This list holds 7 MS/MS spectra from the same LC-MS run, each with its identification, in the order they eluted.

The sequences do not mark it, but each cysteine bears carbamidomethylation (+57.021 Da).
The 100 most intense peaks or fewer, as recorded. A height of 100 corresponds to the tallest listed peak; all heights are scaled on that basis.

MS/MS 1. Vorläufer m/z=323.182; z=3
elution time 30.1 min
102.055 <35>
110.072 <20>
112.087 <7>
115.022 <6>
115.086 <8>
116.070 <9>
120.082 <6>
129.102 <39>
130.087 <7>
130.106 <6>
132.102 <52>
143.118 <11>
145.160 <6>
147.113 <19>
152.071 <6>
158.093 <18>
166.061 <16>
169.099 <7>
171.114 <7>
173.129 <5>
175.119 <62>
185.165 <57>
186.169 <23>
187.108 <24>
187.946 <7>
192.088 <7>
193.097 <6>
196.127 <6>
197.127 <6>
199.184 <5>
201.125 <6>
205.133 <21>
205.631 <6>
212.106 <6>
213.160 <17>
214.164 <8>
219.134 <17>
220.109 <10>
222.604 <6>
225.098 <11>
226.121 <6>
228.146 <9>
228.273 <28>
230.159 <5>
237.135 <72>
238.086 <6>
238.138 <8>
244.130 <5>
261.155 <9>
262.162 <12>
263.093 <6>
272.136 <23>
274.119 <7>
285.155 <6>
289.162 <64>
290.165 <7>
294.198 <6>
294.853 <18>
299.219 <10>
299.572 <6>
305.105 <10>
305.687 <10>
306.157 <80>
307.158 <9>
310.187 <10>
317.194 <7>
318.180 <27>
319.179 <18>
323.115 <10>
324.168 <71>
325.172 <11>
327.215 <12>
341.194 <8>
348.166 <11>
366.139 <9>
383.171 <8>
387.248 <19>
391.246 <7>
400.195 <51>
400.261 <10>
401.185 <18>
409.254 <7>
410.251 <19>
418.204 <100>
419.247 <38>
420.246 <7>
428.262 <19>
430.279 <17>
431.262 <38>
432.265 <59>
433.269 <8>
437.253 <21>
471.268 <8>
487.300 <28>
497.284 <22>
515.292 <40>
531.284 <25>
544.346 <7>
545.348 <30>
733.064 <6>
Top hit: VHSILENR, probability 0.98
Molecular formula: C41H70N14O13 | Calculated monoisotopic mass: 966.5247 Da | Bond coverage: 5 of 7 | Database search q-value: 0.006 | Observed mass: 966.524 Da
Ions assigned:
mz,ion
418.204,y3
306.157,b3-H2O
237.135,b2
289.162,y2
175.119,y1
400.195,y3-H2O
102.055,imm(E)
531.284,y4
272.136,y2-NH3
437.253,b4
110.072,imm(H)
158.093,y1-NH3
307.158,b3-H2O iso1
238.138,b2 iso1
112.087,imm(R-NH3)
290.165,y2 iso1
409.254,a4

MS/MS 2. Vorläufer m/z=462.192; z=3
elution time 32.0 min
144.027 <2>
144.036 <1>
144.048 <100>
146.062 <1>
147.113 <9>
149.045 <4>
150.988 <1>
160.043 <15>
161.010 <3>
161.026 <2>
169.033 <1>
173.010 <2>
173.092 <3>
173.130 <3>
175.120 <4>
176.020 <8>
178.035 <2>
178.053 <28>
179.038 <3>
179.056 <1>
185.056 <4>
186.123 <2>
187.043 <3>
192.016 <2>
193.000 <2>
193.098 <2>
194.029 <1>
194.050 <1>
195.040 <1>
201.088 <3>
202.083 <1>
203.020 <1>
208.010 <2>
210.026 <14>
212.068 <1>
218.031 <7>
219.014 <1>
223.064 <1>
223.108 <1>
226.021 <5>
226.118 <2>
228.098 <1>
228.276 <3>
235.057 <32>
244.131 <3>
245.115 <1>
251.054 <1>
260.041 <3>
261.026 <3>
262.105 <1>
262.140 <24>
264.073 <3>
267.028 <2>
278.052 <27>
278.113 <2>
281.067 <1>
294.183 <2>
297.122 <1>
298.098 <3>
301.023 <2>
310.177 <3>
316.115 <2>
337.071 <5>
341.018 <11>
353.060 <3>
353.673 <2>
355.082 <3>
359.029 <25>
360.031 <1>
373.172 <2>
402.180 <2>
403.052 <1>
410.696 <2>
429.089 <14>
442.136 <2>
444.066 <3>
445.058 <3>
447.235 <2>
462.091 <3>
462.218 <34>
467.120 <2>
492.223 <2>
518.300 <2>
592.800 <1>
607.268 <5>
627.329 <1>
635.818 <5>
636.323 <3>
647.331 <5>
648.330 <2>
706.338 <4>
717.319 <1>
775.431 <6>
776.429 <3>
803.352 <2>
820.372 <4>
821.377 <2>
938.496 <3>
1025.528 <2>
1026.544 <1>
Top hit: DNDGYNVCHYK, probability 0.90
Molecular formula: C58H81N17O21S | Calculated monoisotopic mass: 1383.5514 Da | Bond coverage: 7 of 10 | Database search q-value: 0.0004 | Observed mass: 1383.554 Da
Ions assigned:
mz,ion
147.113,y1
607.268,y4
706.338,y5
820.372,y6
310.177,y2
447.235,y3
821.377,y6 iso1
410.696,y6++
492.223,y7++
353.673,y5++
803.352,y6-NH3
402.180,y6-NH3++
212.068,b2-H2O
202.083,a2

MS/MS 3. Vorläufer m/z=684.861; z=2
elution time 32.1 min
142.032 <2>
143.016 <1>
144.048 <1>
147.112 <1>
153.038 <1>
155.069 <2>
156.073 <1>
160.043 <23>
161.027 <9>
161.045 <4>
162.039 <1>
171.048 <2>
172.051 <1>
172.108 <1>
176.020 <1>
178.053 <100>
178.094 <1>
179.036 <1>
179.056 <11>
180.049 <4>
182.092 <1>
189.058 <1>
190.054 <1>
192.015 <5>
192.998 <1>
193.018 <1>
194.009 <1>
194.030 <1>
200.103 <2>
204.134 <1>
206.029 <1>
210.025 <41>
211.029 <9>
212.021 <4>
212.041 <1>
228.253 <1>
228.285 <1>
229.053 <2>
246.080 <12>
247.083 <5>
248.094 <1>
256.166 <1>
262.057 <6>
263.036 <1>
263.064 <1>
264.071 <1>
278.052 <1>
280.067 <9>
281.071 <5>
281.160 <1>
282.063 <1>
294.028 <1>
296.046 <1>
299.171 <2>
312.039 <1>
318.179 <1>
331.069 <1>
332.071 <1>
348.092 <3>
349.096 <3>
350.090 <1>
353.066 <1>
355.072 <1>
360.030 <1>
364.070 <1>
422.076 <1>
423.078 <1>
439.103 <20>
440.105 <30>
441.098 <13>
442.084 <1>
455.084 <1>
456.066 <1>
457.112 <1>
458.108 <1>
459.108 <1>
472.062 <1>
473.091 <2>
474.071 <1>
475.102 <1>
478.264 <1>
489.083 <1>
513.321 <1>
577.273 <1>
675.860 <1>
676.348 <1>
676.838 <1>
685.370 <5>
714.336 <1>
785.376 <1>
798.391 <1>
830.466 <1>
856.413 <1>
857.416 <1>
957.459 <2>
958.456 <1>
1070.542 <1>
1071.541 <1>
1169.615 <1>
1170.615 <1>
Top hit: QAVLTAAHCVNGK, probability 0.90
Molecular formula: C57H97N19O18S | Calculated monoisotopic mass: 1367.6980 Da | Bond coverage: 10 of 12 | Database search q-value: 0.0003 | Observed mass: 1367.707 Da
Ions assigned:
mz,ion
200.103,b2
957.459,y9
299.171,b3
958.456,y9 iso1
1070.542,y10
856.413,y8
172.108,a2
577.273,y5
785.376,y7
714.336,y6
1071.541,y10 iso1
182.092,b2-H2O
204.134,y2
675.860,precursor-H2O++
281.160,b3-H2O
676.348,precursor-NH3++
1170.615,y11 iso1
857.416,y8 iso1
147.112,y1
1169.615,y11
318.179,y3

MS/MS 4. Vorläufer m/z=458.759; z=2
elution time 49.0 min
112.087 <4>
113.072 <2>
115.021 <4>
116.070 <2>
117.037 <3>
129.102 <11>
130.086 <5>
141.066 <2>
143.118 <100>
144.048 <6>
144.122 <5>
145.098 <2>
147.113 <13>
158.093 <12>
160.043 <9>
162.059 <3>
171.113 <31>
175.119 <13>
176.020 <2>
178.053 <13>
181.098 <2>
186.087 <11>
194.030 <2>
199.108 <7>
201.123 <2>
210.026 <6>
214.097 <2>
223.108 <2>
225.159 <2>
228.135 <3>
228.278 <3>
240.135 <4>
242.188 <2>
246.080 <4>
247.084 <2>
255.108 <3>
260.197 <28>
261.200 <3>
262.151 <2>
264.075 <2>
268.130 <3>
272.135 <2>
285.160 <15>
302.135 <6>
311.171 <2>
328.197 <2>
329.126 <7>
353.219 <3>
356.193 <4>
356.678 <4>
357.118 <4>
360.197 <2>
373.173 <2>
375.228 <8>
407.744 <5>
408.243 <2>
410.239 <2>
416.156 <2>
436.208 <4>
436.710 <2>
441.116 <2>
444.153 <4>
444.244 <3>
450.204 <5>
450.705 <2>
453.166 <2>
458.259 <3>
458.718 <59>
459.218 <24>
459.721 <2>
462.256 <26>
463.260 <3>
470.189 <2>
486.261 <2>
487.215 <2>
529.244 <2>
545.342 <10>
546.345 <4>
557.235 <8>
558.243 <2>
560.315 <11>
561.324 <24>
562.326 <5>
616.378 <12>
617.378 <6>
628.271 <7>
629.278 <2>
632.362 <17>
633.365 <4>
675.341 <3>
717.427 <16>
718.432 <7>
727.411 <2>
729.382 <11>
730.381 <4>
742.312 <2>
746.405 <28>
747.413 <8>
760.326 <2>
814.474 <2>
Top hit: GLNAVSDLK, probability 0.99
Molecular formula: C39H69N11O14 | Calculated monoisotopic mass: 915.5025 Da | Bond coverage: 7 of 8 | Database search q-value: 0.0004 | Observed mass: 915.503 Da
Ions assigned:
mz,ion
143.118,a2
171.113,b2
260.197,y2
746.405,y7
462.256,y4
561.324,y5
632.362,y6
285.160,b3
147.113,y1
158.093,internal NA-CO
129.102,y1-H2O
729.382,y7-NH3
186.087,internal NA
747.413,y7 iso1
375.228,y3
302.135,internal VSD
562.326,y5 iso1
144.122,a2 iso1
130.086,y1-NH3
633.365,y6 iso1
730.381,y7-NH3 iso1
356.193,b4
463.260,y4 iso1
268.130,b3-NH3
444.244,y4-H2O
228.135,internal LN
261.200,y2 iso1
373.173,internal AVSD
242.188,y2-H2O
328.197,a4

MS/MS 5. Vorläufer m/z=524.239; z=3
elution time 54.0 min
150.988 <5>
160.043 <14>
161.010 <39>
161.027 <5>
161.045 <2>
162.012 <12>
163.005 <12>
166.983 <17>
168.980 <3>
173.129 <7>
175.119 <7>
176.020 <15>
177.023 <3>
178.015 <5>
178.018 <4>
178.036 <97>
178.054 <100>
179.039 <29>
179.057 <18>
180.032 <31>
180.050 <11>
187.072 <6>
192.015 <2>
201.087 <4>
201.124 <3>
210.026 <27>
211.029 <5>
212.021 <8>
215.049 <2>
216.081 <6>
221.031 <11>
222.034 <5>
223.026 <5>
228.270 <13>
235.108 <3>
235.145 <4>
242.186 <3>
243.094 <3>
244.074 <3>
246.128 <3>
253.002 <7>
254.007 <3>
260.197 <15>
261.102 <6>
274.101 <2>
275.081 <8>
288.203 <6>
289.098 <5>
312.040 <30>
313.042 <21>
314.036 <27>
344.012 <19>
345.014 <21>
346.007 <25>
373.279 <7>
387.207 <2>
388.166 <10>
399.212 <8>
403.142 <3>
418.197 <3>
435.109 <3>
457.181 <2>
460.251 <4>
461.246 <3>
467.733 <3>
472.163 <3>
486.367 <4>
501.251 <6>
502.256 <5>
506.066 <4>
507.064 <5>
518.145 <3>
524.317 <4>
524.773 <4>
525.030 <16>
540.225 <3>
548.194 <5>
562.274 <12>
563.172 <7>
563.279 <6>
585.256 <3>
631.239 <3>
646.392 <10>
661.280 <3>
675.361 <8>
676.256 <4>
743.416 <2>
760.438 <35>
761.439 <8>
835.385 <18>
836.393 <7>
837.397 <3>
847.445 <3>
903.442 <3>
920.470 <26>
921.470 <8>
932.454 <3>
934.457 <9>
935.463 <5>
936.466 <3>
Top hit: SGEEAYVCIYSHR, probability 0.90
Molecular formula: C67H99N19O23S | Calculated monoisotopic mass: 1569.6882 Da | Bond coverage: 8 of 12 | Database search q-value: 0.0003 | Observed mass: 1569.695 Da
Ions assigned:
mz,ion
835.385,y6
562.274,y4
934.457,y7
675.361,y5
399.212,y3
836.393,y6 iso1
175.119,y1
563.279,y4 iso1
935.463,y7 iso1
467.733,y7++
837.397,y6 iso2
936.466,y7 iso2
403.142,b4
418.197,y6++
274.101,b3

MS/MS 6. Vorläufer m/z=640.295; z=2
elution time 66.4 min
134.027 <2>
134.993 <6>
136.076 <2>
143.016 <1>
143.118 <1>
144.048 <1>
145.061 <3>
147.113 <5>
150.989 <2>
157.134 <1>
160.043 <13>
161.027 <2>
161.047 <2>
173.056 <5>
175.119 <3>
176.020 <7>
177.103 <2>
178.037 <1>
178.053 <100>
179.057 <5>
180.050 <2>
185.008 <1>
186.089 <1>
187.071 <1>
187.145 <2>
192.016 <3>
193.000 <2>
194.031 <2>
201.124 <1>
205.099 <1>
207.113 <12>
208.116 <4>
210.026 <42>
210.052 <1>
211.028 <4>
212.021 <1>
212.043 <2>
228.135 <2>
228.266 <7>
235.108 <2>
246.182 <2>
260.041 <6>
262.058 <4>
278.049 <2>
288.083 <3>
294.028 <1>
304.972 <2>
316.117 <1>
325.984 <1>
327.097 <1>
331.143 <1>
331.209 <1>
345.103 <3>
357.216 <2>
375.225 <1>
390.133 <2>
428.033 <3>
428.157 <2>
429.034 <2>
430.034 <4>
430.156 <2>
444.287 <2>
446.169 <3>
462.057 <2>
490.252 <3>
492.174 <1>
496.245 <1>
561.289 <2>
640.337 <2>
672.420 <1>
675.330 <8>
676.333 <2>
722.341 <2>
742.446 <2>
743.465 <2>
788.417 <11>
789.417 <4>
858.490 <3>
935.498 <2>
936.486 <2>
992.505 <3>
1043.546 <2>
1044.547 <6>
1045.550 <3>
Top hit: DGDGFLNADEVK, probability 0.99
Molecular formula: C54H82N14O22 | Calculated monoisotopic mass: 1278.5728 Da | Bond coverage: 10 of 11 | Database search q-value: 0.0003 | Observed mass: 1278.575 Da
Ions assigned:
mz,ion
788.417,y7
675.330,y6
147.113,y1
173.056,b2
789.417,y7 iso1
992.505,y9
345.103,b4
490.252,y4
145.061,a2
288.083,b3
561.289,y5
676.333,y6 iso1
246.182,y2
357.216,y3-H2O
492.174,b5
375.225,y3
327.097,b4-H2O

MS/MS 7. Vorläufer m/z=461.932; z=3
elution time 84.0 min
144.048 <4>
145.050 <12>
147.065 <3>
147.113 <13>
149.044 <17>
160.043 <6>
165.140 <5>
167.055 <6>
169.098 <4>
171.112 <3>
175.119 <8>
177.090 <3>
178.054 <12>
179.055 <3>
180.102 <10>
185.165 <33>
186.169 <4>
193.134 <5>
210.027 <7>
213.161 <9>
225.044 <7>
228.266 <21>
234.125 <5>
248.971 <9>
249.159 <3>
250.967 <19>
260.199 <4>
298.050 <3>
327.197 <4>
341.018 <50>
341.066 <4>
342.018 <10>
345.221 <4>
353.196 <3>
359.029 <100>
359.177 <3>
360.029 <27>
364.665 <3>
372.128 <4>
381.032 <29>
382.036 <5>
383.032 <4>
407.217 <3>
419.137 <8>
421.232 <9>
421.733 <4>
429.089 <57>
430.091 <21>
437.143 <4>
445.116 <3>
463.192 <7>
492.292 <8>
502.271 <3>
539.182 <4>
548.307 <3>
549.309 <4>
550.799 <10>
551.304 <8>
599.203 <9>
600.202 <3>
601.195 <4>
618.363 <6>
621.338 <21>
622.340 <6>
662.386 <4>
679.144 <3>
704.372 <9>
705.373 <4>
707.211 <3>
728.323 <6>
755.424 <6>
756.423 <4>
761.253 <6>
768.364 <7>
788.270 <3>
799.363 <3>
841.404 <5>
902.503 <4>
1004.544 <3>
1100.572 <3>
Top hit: VIAPTFHMNILK, probability 0.90
Molecular formula: C65H106N16O15S | Calculated monoisotopic mass: 1382.7744 Da | Bond coverage: 8 of 11 | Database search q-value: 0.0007 | Observed mass: 1382.774 Da
Ions assigned:
mz,ion
185.165,a2
147.113,y1
550.799,y9++
213.161,b2
551.304,y9++ iso1
755.424,y6
618.363,y5
260.199,y2
186.169,a2 iso1
902.503,y7
756.423,y6 iso1
1100.572,y9
502.271,y8++

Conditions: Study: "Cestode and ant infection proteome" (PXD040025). Species of origin: Temnothorax nylanderi. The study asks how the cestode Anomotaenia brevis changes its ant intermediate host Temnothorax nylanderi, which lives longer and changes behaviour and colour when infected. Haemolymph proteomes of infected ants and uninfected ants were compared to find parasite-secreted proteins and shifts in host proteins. The enzyme used for digestion was trypsin. Fragment spectra were generated by HCD and measured on Q Exactive HF.